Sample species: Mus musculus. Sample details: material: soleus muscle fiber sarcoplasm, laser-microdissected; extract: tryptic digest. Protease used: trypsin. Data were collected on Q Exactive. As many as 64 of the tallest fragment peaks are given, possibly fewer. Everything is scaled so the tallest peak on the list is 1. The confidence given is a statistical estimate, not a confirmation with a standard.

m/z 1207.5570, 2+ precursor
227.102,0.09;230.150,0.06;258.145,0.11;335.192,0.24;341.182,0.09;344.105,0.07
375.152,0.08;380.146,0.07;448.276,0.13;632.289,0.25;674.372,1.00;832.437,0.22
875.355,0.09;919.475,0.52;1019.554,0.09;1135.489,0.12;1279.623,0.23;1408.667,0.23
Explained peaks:
  335.192 y3
  448.276 y4
  674.372 y6
  832.437 y8
  919.475 y9
  1279.623 y12
  1408.667 y13
  258.145 b2
  632.289 b6
  1135.489 b10
  341.182 b3-H2O
  875.355 b8-H2O
  230.150 a2
  227.102 internal PE
  375.152 internal TTGD
Top candidate: [Carbamidomethyl]-VTTGDTC[Carbamidomethyl]TLEC[Carbamidomethyl]TVSGTPELSTK - 0.40